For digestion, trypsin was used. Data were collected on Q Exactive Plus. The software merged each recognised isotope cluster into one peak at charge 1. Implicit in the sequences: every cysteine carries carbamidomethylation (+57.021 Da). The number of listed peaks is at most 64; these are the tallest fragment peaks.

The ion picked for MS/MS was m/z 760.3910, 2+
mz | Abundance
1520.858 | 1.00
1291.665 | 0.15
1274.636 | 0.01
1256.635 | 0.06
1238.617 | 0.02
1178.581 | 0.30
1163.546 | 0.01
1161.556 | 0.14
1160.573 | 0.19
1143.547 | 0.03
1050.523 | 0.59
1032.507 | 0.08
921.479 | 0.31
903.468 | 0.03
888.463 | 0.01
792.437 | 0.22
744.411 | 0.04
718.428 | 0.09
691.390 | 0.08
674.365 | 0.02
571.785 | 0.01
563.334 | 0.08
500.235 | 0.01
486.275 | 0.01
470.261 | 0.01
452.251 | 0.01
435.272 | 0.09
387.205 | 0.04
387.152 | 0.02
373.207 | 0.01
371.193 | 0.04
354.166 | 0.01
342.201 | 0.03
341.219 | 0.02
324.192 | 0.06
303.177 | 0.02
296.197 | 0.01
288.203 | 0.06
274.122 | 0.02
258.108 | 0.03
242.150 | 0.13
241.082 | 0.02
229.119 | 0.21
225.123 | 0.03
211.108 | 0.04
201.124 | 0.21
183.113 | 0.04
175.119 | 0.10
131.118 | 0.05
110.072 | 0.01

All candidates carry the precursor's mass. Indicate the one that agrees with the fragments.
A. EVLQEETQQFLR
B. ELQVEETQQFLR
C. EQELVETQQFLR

Best fit: A
Number of matched b and y ions: 13 for A, 10 for B and 10 for C.

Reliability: 99%
Identified fragments: 175.119: y1; 201.124: a2; 211.108: b2-18; 229.119: b2; 242.150: int(LQ); 258.108: int(QE); 288.203: y2; 324.192: b3-18; 341.219: int(VLQ); 342.201: b3; 371.193: int(LQE); 387.152: int(QEE); 435.272: y3; 452.251: b4-18; 470.261: b4; 500.235: int(LQEE); 563.334: y4; 674.365: y5-17; 691.390: y5; 792.437: y6; 903.468: y7-18; 921.479: y7; 1032.507: y8-18; 1050.523: y8; 1160.573: y9-18; 1161.556: y9-17; 1178.581: y9; 1274.636: y10-17; 1291.665: y10